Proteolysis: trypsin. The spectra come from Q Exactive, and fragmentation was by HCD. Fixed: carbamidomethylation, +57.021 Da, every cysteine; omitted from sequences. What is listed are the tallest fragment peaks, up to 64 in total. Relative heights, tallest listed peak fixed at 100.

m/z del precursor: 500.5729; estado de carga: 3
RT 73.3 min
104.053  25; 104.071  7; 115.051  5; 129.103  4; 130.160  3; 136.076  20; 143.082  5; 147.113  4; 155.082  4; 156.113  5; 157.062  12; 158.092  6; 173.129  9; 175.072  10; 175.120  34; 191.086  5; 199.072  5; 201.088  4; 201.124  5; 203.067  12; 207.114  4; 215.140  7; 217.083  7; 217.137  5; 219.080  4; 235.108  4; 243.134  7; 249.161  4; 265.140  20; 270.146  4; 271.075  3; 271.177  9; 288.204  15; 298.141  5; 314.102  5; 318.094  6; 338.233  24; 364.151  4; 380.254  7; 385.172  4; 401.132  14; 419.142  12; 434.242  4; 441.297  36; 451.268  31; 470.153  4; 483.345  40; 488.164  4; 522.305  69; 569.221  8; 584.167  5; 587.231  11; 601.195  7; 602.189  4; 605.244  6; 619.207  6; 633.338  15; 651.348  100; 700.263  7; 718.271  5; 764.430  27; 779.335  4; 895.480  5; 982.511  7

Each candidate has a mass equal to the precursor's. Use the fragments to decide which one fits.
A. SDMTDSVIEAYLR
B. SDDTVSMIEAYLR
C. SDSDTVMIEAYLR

Option: B; peptide: SDDTVSMIEAYLR.

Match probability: 99%
Ion assignments:
m/z 175.120: y1
m/z 288.204: y2
m/z 451.268: y3
m/z 522.305: y4
m/z 651.348: y5
m/z 764.430: y6
m/z 895.480: y7
m/z 982.511: y8
m/z 203.067: b2
m/z 318.094: b3
m/z 419.142: b4
m/z 605.244: b6
m/z 158.092: y1-NH3
m/z 271.177: y2-NH3
m/z 434.242: y3-NH3
m/z 633.338: y5-H2O
m/z 401.132: b4-H2O
m/z 587.231: b6-H2O
m/z 718.271: b7-H2O
m/z 175.072: a2
m/z 173.129: internal TV-CO
m/z 191.086: internal SM-CO
m/z 199.072: internal DT-H2O
m/z 201.088: internal EA
m/z 201.124: internal TV
m/z 207.114: internal AY-CO
m/z 215.140: internal IE-CO
m/z 217.083: internal DT
m/z 219.080: internal SM
m/z 235.108: internal AY
m/z 243.134: internal IE
m/z 364.151: internal EAY
m/z 104.053: imm(M)
m/z 136.076: imm(Y)